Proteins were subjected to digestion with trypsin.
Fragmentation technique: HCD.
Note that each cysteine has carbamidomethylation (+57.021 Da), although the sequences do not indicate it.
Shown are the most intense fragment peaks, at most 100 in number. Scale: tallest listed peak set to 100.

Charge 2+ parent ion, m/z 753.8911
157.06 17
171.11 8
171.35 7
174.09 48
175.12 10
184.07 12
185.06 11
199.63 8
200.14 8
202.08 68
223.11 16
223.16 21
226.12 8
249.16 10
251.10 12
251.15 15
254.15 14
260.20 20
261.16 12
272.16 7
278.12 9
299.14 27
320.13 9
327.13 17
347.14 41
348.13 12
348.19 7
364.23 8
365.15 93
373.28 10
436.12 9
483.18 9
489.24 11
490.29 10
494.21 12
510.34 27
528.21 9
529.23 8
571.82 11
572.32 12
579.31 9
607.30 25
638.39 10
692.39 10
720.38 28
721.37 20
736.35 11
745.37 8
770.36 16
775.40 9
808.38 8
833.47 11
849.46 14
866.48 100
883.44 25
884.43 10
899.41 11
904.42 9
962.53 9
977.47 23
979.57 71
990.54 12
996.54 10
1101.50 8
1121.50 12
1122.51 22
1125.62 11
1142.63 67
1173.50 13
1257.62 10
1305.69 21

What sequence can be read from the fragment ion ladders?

The precursor at m/z 753.8911, charge 2+, has a neutral mass of 1505.768 Da.

y series read C-terminus first; origin at water plus a proton (19.018):
y2 260.20: +241.18 = a gap (could be K + L/I, in either order)
y3 373.28: +113.08 = L/I
y4 510.34: +137.06 = H
y5 638.39: +128.05 = Q
y7 866.48: +228.09 = a gap (could be M + P, or N + N, in either order)
y8 979.57: +113.09 = L/I
y9 1142.63: +163.06 = Y
y10 1305.69: +163.06 = Y
MH+ exceeds the last y ion by 201.08, corresponding to a gap (could be N + S, in either order)

b series, N-terminal residue first, counted from a proton (1.007):
b2 202.08: +201.07 = a gap (could be N + S, in either order)
b3 365.15: +163.07 = Y
b4 528.21: +163.06 = Y

Sequence with mass gaps: [201.07 Da]YYL[228.09 Da]QHL[241.18 Da]. Any L could be I.

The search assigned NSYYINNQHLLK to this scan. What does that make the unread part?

201.07 Da is NS, whose residues add up to 201.075.
228.09 Da is NN, whose residues add up to 228.086.
241.18 Da is LK, whose residues add up to 241.179.
Whole peptide: calculated 1505.763 Da, measured 1505.768.

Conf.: secure, 99%
Identified fragments:
a2+ 174.09
b2-H2O+ 184.07
b2-NH3+ 185.06
b2+ 202.08
internal SY-CO 223.11
internal HL-CO 223.16
internal SY 251.10
internal HL 251.15
y2+ 260.20
internal YY-CO 299.14
internal YY 327.13
b3-H2O+ 347.14
internal HLL 364.23
b3+ 365.15
y3+ 373.28
y8++ 490.29
y4+ 510.34
b4+ 528.21
y9++ 571.82
y9++ isotope 572.32
y5+ 638.39
precursor-NH3++ 745.37
y7-NH3+ 849.46
y7+ 866.48
y8+ 979.57
y9+ 1142.63
y10+ 1305.69